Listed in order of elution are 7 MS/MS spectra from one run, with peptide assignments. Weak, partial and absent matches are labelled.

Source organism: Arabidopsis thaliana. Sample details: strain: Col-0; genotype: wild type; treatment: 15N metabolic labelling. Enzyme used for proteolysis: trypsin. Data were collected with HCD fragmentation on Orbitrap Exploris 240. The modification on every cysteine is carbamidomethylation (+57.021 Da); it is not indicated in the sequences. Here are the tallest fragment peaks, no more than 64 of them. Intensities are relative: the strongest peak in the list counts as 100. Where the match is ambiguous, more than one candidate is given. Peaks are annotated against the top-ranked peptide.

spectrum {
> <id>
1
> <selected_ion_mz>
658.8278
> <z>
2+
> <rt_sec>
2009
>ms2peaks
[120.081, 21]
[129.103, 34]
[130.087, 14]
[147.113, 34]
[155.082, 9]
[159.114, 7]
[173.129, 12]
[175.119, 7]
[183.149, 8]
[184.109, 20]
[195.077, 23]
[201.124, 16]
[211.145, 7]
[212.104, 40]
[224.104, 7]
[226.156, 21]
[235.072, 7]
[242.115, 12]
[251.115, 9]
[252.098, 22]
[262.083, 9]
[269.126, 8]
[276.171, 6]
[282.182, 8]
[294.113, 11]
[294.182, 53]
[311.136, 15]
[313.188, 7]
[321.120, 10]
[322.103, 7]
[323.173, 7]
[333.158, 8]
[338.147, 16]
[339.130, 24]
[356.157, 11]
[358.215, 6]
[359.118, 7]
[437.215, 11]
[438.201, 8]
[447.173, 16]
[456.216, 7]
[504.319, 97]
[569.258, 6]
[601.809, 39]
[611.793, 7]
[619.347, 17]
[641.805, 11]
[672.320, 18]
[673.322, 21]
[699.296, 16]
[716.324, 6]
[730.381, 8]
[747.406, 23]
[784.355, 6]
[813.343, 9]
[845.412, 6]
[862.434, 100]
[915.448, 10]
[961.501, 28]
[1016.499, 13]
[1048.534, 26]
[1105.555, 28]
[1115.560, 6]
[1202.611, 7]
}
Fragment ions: 147.113 -> y1+ | 294.182 -> y2+ | 504.319 -> y4+ | 619.347 -> y5+ | 747.406 -> y6+ | 862.434 -> y7+ | 961.501 -> y8+ | 1048.534 -> y9+ | 1105.555 -> y10+ | 1202.611 -> y11+ | 601.809 -> y11++ | 212.104 -> b2+ | 269.126 -> b3+ | 356.157 -> b4+ | 813.343 -> b8+ | 129.103 -> y1-H2O+ | 130.087 -> y1-NH3+ | 276.171 -> y2-H2O+ | 730.381 -> y6-NH3+ | 845.412 -> y7-NH3+ | 195.077 -> b2-NH3+ | 251.115 -> b3-H2O+ | 252.098 -> b3-NH3+ | 338.147 -> b4-H2O+ | 339.130 -> b4-NH3+ | 437.215 -> b5-H2O+ | 438.201 -> b5-NH3+ | 184.109 -> a2+ | 155.082 -> int PG | 183.149 -> int PI-CO | 211.145 -> int PI | 224.104 -> int PGS-H2O | 242.115 -> int PGS | 358.215 -> int PIF | 359.118 -> int N(deam)QD | 120.081 -> immonium F
Assignment: NPGSVN(deam)QDPIFK
Estimated confidence: probable
Alternatives: n/a
Modified residues: deamidation on N6
Intensity explained: 73%

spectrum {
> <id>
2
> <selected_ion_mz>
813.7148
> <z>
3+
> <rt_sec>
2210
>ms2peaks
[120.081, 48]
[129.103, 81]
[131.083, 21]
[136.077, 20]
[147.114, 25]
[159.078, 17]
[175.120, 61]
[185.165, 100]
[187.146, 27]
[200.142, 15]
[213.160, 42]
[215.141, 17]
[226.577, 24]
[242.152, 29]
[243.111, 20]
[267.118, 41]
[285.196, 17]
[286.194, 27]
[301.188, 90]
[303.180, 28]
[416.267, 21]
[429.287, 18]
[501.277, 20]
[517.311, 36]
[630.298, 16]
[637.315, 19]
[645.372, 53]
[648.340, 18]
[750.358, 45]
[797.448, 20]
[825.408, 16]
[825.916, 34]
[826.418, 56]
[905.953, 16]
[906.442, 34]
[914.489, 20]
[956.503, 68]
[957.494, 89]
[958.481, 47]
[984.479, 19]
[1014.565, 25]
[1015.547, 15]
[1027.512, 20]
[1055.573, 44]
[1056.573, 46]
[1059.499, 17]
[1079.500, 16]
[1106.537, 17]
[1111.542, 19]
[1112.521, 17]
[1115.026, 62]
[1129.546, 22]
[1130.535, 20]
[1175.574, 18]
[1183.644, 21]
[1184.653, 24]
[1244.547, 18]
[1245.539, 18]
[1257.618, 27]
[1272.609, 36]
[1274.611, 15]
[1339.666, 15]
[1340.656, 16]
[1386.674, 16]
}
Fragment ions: 147.114 -> y1+ | 301.188 -> y3+ | 429.287 -> y4+ | 215.141 -> y4++ | 645.372 -> y6+ | 825.408 -> y16++ | 1112.521 -> y21++ | 159.078 -> b2+ | 129.103 -> y1-H2O+ | 131.083 -> a2+ | 120.081 -> immonium F
Assignment: GTGTANQCPTIDGGSETFS(-h2o)FKPGK
Estimated confidence: outside chance
Alternatives: n/a

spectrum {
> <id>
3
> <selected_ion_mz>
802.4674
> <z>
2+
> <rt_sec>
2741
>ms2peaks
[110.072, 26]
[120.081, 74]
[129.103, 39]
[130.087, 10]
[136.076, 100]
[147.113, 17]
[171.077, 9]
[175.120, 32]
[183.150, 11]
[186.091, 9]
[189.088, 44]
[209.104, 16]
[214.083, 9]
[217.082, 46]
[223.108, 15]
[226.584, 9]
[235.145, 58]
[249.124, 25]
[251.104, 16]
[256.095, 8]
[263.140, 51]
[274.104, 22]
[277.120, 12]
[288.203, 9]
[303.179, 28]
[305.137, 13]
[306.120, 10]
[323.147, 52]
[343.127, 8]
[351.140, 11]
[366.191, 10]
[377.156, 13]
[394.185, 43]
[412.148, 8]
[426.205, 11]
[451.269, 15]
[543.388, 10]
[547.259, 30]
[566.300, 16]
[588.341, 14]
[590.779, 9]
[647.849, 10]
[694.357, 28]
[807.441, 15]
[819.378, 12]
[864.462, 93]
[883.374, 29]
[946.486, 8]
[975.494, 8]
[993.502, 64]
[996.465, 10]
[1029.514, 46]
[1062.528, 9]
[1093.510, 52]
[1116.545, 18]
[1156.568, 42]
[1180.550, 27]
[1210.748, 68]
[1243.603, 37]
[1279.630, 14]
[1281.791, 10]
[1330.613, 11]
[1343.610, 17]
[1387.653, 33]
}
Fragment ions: 147.113 -> y1+ | 543.388 -> y5+ | 1210.748 -> y12+ | 1281.791 -> y13+ | 186.091 -> b2+ | 323.147 -> b3+ | 394.185 -> b4+ | 129.103 -> y1-H2O+ | 130.087 -> y1-NH3+ | 305.137 -> b3-H2O+ | 306.120 -> b3-NH3+ | 377.156 -> b4-NH3+ | 366.191 -> a4+ | 110.072 -> immonium H
Assignment: ANHAPIATAVDIGILK
Estimated confidence: favoured
Alternatives: n/a

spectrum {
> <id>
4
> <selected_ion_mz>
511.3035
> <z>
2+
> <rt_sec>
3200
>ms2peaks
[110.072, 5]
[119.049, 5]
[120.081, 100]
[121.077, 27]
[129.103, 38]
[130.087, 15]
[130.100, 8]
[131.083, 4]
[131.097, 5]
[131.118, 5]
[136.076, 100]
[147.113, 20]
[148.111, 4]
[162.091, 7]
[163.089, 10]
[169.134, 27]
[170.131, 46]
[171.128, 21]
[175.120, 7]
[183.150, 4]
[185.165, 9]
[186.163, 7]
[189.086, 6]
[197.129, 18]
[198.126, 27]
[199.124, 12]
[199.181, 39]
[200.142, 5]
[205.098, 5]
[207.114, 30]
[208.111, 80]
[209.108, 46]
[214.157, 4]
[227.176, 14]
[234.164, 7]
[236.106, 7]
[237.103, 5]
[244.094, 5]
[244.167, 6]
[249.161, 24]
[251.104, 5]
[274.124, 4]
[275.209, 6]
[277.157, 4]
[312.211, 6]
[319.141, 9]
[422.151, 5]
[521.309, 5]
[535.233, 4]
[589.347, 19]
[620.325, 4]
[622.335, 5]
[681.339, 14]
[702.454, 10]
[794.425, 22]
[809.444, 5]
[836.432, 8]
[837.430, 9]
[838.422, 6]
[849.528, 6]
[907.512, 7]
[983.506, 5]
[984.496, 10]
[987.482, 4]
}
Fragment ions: 147.113 -> y1+ | 521.309 -> y4+ | 681.339 -> y5+ | 794.425 -> y6+ | 907.512 -> y7+ | 227.176 -> b2+ | 129.103 -> y1-H2O+ | 130.087 -> y1-NH3+ | 199.181 -> a2+ | 422.151 -> int CFN | 535.233 -> int ICFN | 120.081 -> immonium F
Assignment: ILICFNLK picked at isotope +1
Estimated confidence: probable
Alternatives: n/a
Modified residues: only the fixed ones
Intensity explained: 28%

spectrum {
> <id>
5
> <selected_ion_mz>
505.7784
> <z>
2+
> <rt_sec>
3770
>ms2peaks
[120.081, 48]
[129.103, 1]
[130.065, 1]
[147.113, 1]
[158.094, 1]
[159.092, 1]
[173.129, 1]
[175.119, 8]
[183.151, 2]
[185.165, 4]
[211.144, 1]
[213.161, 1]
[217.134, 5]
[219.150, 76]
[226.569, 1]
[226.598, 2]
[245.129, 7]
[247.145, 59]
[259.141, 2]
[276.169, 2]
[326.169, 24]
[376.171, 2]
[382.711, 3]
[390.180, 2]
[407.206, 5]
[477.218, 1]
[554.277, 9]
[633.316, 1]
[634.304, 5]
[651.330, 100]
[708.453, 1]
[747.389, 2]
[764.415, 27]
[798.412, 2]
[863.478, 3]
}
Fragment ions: 175.119 -> y1+ | 276.169 -> y2+ | 407.206 -> y3+ | 554.277 -> y4+ | 651.330 -> y5+ | 326.169 -> y5++ | 764.415 -> y6+ | 382.711 -> y6++ | 863.478 -> y7+ | 247.145 -> b2+ | 158.094 -> y1-NH3+ | 259.141 -> y2-NH3+ | 390.180 -> y3-NH3+ | 633.316 -> y5-H2O+ | 634.304 -> y5-NH3+ | 747.389 -> y6-NH3+ | 219.150 -> a2+ | 183.151 -> int IP-CO | 185.165 -> int VI-CO | 211.144 -> int IP | 213.161 -> int VI | 217.134 -> int PF-CO | 245.129 -> int PF | 376.171 -> int PFM | 477.218 -> int PFMT | 120.081 -> immonium F
Assignment: FVIPFMTR
Estimated confidence: secure
Alternatives: n/a
Modified residues: none
Intensity explained: 97%
Taxon: Arabidopsis thaliana
Cleavage: one end was not made by the enzyme

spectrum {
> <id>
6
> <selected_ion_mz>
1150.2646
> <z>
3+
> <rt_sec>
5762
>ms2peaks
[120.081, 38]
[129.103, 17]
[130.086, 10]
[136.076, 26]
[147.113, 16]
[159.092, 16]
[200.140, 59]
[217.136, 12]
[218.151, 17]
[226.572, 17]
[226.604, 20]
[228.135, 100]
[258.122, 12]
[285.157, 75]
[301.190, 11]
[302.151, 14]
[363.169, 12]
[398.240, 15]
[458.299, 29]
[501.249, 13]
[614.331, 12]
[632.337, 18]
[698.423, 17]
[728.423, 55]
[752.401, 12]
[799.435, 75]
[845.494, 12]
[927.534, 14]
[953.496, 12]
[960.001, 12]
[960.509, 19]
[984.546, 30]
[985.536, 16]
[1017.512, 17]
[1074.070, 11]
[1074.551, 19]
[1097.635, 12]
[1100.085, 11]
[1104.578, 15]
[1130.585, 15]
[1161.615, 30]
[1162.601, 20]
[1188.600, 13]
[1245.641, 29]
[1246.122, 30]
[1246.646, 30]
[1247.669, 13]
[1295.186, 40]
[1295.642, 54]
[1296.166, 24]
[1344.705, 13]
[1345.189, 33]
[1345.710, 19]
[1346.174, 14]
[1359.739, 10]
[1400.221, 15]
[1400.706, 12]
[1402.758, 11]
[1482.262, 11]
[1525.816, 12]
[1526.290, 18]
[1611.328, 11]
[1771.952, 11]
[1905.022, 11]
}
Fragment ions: 147.113 -> y1+ | 218.151 -> y2+ | 799.435 -> y8+ | 927.534 -> y9+ | 984.546 -> y10+ | 1097.635 -> y11+ | 1771.952 -> y17+ | 960.001 -> y18++ | 1017.512 -> y19++ | 1074.070 -> y20++ | 1130.585 -> y21++ | 1245.641 -> y23++ | 1344.705 -> y25++ | 1482.262 -> y27++ | 228.135 -> b2+ | 285.157 -> b3+ | 398.240 -> b4+ | 632.337 -> b6+ | 1188.600 -> b11+ | 129.103 -> y1-H2O+ | 130.086 -> y1-NH3+ | 1525.816 -> y15-NH3+ | 614.331 -> b6-H2O+ | 1400.221 -> b26-H2O++ | 1400.706 -> b26-NH3++ | 200.140 -> a2+ | 363.169 -> int SFQ | 120.081 -> immonium F | 960.509 -> y18++ isotope
Assignment: NLGLSFQVVDDILDFTQSTEQLGKPAANDLAK picked at isotope +1
Estimated confidence: probable
Alternatives: NLGLSFQVVDDILDFTQSTEQ(deam)LGKPAANDLAK - outside chance
A deamidated peptide is hard to tell from a heavier isotope of the unmodified one.
Modified residues: none
Intensity explained: 50%

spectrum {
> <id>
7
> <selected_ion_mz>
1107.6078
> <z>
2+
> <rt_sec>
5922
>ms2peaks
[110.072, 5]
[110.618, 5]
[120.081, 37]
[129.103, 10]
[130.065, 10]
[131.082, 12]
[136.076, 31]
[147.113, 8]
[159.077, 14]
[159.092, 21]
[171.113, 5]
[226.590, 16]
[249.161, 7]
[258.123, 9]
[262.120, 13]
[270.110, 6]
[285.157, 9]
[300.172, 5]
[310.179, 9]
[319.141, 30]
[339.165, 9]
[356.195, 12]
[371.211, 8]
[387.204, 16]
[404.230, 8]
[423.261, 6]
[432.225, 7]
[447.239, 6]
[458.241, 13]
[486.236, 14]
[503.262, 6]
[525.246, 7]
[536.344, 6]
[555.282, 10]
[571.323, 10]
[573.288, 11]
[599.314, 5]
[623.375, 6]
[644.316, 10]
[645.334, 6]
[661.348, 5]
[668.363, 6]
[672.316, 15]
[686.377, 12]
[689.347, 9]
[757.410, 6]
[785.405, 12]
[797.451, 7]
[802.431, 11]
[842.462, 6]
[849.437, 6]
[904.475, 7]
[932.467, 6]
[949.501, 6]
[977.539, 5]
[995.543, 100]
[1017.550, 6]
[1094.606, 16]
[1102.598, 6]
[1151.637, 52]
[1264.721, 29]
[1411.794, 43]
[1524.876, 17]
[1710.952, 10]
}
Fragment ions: 147.113 -> y1+ | 310.179 -> y2+ | 423.261 -> y3+ | 536.344 -> y4+ | 623.375 -> y5+ | 797.451 -> y7+ | 995.543 -> y9+ | 1094.606 -> y10+ | 1151.637 -> y11+ | 1264.721 -> y12+ | 1411.794 -> y13+ | 1524.876 -> y14+ | 1710.952 -> y15+ | 262.120 -> b2+ | 319.141 -> b3+ | 432.225 -> b4+ | 503.262 -> b5+ | 689.347 -> b6+ | 802.431 -> b7+ | 949.501 -> b8+ | 129.103 -> y1-H2O+ | 977.539 -> y9-H2O+ | 486.236 -> b5-NH3+ | 672.316 -> b6-NH3+ | 785.405 -> b7-NH3+ | 932.467 -> b8-NH3+ | 404.230 -> a4+ | 661.348 -> a6+ | 171.113 -> int GL | 258.123 -> int AW | 285.157 -> int NGL | 300.172 -> int WL | 356.195 -> int NGLA | 371.211 -> int LAW | 447.239 -> int WLF | 573.288 -> int PTSSSL | 120.081 -> immonium F | 136.076 -> immonium Y | 159.092 -> immonium W
Assignment: FNGLAWLFLGVPTSSSLLYK picked at isotope +1
Estimated confidence: secure
Alternatives: n/a
Modified residues: none
Intensity explained: 74%